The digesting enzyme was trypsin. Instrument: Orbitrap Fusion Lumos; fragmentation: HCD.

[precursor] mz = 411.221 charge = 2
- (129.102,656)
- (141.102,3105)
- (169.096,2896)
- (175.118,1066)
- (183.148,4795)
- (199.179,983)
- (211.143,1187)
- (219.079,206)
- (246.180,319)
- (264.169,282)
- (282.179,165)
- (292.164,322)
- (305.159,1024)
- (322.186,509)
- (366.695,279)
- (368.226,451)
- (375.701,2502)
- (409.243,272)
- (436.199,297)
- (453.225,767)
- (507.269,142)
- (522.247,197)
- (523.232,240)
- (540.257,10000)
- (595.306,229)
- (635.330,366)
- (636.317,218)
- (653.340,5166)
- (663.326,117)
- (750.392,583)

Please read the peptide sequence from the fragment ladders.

Precursor at m/z 411.221 and 2+, hence neutral mass 820.427 Da.

y series (read from the C-terminus; start 19.018, water plus a proton):
y1 175.118: +156.100 = R
y2 322.186: +147.068 = F
y3 453.225: +131.039 = M
y4 540.257: +87.032 = S
y5 653.340: +113.083 = L/I
y6 750.392: +97.052 = P
Last y ion to whole peptide (MH+): 71.04 = A

The b ladder begins at 1.007 (a proton) and is read from the N-terminus:
b2 169.096: +168.089 = maybe A + P; order not shown
b3 282.179: +113.083 = L/I

Peptide match APISMFR; calc. mass 820.427 Da. Caveat: nothing in these steps tells L from I.

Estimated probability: 0.99
Annotation: 540.257 (y4); 653.340 (y5); 183.148 (internal PI-CO); 141.102 (a2); 169.096 (b2); 375.701 (y6++); 211.143 (internal PI); 175.118 (y1); 305.159 (y2-NH3); 453.225 (y3); 750.392 (y6); 322.186 (y2); 635.330 (y5-H2O); 436.199 (y3-NH3); 264.169 (b3-H2O); 366.695 (y6-H2O++); 523.232 (y4-NH3); 636.317 (y5-NH3); 219.079 (internal SM); 522.247 (y4-H2O); 282.179 (b3)